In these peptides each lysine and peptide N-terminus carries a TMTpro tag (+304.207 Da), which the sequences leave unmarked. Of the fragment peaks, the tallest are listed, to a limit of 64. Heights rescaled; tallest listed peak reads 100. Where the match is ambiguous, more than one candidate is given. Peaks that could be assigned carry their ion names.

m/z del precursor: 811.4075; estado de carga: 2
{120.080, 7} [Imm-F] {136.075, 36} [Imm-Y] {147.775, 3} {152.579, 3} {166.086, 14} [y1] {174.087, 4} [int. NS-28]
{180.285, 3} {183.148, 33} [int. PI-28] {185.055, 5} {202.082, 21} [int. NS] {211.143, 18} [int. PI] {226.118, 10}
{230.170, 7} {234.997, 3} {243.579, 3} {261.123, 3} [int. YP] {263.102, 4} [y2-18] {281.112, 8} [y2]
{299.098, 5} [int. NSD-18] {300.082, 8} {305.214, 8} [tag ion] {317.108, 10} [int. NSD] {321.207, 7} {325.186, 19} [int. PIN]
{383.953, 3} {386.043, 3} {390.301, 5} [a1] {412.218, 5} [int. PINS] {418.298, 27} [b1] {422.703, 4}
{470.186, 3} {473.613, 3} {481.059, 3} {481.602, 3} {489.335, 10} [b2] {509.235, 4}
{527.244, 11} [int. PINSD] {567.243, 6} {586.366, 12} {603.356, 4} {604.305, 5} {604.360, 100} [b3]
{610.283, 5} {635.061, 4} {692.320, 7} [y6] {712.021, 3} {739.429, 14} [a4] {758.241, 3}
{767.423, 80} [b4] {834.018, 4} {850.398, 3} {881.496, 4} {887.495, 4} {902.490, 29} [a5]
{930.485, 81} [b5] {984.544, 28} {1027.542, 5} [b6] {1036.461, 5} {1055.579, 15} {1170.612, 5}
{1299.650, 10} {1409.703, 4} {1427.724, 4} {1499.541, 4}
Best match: LADYYPINSDF
ID confidence: 0.99
Other possibilities: none close
Modified residues: only the fixed ones; Molecular formula: C70[13C]7H109N13[15N]2O23; Monoisotopic mass: 1620.7996 Da; Matched intensity: 73%; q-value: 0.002; Neutral mass: 1620.800 Da

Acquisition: Derived from Mus musculus. The sample: strain: C57BL/6J; genotype: wild type; mixed in run: ages 6, 15, 24 and 30 months. The proteins were cleaved with trypsin. MS used: Orbitrap Fusion Lumos.